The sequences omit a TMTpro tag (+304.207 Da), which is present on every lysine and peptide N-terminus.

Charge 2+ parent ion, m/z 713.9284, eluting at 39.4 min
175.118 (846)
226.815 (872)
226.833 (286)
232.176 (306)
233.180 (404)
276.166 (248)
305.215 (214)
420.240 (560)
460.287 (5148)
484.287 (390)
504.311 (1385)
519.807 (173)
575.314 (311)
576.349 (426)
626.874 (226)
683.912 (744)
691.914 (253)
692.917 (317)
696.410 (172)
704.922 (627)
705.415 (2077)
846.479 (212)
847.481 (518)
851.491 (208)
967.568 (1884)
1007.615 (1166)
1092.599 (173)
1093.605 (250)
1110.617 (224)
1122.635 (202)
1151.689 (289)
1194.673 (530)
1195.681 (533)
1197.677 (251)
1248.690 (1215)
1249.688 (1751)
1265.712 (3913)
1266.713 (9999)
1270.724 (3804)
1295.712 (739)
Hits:
* DKDALTR - confident, 99%
Monoisotopic mass: 1425.8437 Da
Precursor error: -1.0 ppm
Intensity explained: 36%
Bond coverage: 6 of 6
Measured neutral mass: 1425.842 Da
Interpreted peaks:
- 460.29: y4+
- 705.42: precursor-NH3++
- 967.57: b3+
- 504.31: y6++
- 1007.62: y6+
- 175.12: y1+
- 704.92: precursor-H2O++
- 420.24: b1+
- 576.35: b5++
- 575.31: y5+
- 1151.69: b5+
- 276.17: y2+
- 626.87: b6++
- 305.22: tag ion
- 519.81: b4++

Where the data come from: The proteins had been digested by trypsin. These spectra were measured on Orbitrap Fusion Lumos.